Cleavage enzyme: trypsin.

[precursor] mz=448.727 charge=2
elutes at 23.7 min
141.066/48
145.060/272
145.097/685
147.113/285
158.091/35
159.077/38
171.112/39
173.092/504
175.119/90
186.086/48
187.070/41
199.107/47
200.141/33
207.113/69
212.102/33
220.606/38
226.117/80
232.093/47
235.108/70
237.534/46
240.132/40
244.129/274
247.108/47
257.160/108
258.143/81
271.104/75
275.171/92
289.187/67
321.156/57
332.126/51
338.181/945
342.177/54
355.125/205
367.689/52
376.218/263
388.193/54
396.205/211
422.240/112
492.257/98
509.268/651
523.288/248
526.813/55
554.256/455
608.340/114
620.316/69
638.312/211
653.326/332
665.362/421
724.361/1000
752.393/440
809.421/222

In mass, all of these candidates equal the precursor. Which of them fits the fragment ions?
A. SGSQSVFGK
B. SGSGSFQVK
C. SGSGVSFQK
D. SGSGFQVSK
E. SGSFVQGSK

Option: C; peptide: SGSGVSFQK. Matched b and y ions by option: 6 for A, 7 for B, 10 for C, 7 for D and 6 for E.

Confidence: 0.99
Fragment ions: 509.268: y4 | 752.393: y7 | 665.362: y6 | 147.113: y1 | 244.129: int(SGV) | 145.060: b2 | 809.421: y8 | 396.205: y8-H2O 2+ | 608.340: y5 | 422.240: y3 | 257.160: y2-H2O | 275.171: y2 | 258.143: y2-NH3 | 226.117: int(SGV-H2O) | 271.104: b4-H2O | 232.093: b3